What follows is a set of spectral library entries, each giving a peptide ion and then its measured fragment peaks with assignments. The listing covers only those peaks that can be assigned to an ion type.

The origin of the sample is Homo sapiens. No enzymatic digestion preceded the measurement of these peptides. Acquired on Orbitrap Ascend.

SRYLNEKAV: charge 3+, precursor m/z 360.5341
m/z:136.076 height:62 id:imm Y
m/z:189.124 height:5 id:y2
m/z:226.082 height:5 id:int. NE-18
m/z:227.114 height:64 id:b2-17
m/z:240.135 height:30 id:int. EK-18
m/z:244.093 height:5 id:int. NE
m/z:244.141 height:97 id:b2
m/z:258.145 height:4 id:int. EK
m/z:311.172 height:9 id:int. EKA-18
m/z:317.219 height:17 id:y3
m/z:329.183 height:10 id:int. EKA
m/z:379.209 height:37 id:a3
m/z:390.178 height:4 id:b3-17
m/z:407.204 height:100 id:b3
m/z:428.251 height:9 id:y4-18
m/z:443.225 height:16 id:int. NEKA
m/z:446.261 height:13 id:y4
m/z:472.752 height:4 id:b8-18^2
m/z:492.294 height:70 id:a4
m/z:520.289 height:31 id:b4
m/z:543.279 height:14 id:y5-17
m/z:560.305 height:13 id:y5
m/z:634.330 height:11 id:b5
m/z:763.376 height:11 id:b6
m/z:945.483 height:15 id:b8-17
m/z:962.506 height:12 id:b8
Confidence in the match: 0.99

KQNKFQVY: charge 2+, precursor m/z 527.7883
m/z:120.081 height:9 id:imm F
m/z:136.076 height:22 id:imm Y
m/z:182.081 height:21 id:y1
m/z:281.150 height:4 id:y2
m/z:371.203 height:2 id:b3
m/z:387.717 height:3 id:b6^2
m/z:499.300 height:3 id:b4
m/z:628.355 height:3 id:b5-18
m/z:757.403 height:3 id:b6-17
m/z:774.426 height:6 id:b6
m/z:798.412 height:4 id:y6
m/z:845.501 height:23 id:a7
m/z:856.472 height:8 id:b7-17
m/z:873.497 height:15 id:b7
m/z:926.474 height:4 id:y7
m/z:1054.569 height:100 id:prec
Confidence in the match: 0.99

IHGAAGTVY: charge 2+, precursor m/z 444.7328
m/z:110.072 height:14 id:imm H
m/z:136.076 height:75 id:imm Y
m/z:182.082 height:87 id:y1
m/z:251.151 height:23 id:b2
m/z:295.657 height:9 id:b7-18^2
m/z:450.247 height:11 id:b5
m/z:507.268 height:11 id:b6
m/z:590.305 height:100 id:b7-18
m/z:608.316 height:54 id:b7
m/z:689.376 height:55 id:b8-18
m/z:707.383 height:38 id:b8
Confidence in the match: 0.99

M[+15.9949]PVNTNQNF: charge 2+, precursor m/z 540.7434
m/z:120.081 height:100 id:imm F
m/z:166.087 height:29 id:y1
m/z:245.095 height:22 id:b2
m/z:344.165 height:27 id:b3
m/z:458.205 height:29 id:b4
m/z:559.257 height:32 id:b5
m/z:673.302 height:27 id:b6
m/z:783.344 height:15 id:b7-18
m/z:801.357 height:32 id:b7
Confidence in the match: 0.99